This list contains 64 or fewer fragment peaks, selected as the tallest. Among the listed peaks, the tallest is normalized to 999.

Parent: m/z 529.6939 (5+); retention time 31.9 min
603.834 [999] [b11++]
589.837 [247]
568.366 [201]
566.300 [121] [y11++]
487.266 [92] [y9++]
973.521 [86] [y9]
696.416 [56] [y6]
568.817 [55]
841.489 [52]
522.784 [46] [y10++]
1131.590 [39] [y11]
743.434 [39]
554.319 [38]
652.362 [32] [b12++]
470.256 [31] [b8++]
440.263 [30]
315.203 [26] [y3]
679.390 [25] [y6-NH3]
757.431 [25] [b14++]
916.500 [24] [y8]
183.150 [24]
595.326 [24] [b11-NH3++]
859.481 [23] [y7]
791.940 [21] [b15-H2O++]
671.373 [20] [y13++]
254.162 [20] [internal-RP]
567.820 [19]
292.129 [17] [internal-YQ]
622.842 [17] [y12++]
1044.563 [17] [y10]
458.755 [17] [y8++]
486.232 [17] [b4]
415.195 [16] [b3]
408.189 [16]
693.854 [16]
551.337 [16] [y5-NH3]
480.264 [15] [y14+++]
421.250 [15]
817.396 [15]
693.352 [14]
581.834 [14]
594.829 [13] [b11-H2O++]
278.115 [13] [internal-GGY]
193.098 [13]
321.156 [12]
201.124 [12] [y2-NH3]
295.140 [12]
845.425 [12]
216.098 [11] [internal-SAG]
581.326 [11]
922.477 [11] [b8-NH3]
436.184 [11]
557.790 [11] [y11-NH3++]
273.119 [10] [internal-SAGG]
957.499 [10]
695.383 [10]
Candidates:
#1 REEAPSLRPVAPPISAGGYQPRPAK [near certain, 99%]
Modifications: none | Elemental formula: C117H190N36O34 | Monoisotopic mass: 2643.4245 Da | Explained intensity: 69% | Cleavages seen: 13 of 24 | Observed mass: 2643.433 Da | Order not shown by the fragments: R1-E3, P5-R8, P9-A11, Q20-R22, P23-K25

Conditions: In terms of species, the sample is from Sus scrofa domesticus. Sample conditions: material: decellularized heart extracellular matrix hydrogel. Digestion: trypsin. The instrument was Q Exactive HF, and the fragmentation method was HCD.